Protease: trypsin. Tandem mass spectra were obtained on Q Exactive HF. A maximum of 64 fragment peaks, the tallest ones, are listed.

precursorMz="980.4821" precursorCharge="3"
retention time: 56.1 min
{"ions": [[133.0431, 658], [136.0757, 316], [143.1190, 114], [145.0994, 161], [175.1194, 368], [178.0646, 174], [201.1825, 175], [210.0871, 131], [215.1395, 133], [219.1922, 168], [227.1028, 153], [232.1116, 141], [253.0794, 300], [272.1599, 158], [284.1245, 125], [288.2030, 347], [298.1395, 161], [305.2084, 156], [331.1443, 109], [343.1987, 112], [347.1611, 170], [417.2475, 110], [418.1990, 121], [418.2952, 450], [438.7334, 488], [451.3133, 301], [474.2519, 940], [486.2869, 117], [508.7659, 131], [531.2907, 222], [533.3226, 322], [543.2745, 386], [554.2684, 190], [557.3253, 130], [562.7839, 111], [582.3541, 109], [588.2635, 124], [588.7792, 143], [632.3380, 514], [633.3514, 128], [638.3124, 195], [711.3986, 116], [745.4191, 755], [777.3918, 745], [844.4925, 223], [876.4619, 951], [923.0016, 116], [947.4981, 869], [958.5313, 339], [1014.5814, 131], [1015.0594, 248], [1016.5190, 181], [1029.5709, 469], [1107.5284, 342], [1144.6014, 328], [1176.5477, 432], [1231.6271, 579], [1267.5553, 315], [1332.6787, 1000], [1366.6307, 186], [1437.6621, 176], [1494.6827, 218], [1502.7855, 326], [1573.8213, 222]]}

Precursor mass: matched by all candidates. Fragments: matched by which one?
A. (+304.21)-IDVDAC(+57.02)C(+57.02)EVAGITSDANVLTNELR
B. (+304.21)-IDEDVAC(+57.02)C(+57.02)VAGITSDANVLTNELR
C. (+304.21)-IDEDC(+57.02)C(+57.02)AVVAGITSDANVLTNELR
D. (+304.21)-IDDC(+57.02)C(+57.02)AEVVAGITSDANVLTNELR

(+304.21)-IDEDVAC(+57.02)C(+57.02)VAGITSDANVLTNELR, candidate B.

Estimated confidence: 99%
Peak labels: 133.04 immonium C(cam), 175.12 y1, 215.14 internal IT, 272.16 internal GIT, 288.20 y2, 331.14 internal VAC(+57.02), 343.20 internal AGIT, 417.25 y3, 418.30 b1, 531.29 y4, 533.32 b2, 632.34 y5, 745.42 y6, 777.39 b4, 844.49 y7, 876.46 b5, 947.50 b6, 958.53 y8, 1029.57 y9, 1107.53 b7, 1144.60 y10, 1231.63 y11, 1267.56 b8, 1332.68 y12, 1366.63 b9, 1437.66 b10, 1494.68 b11, 1502.79 y14, 1573.82 y15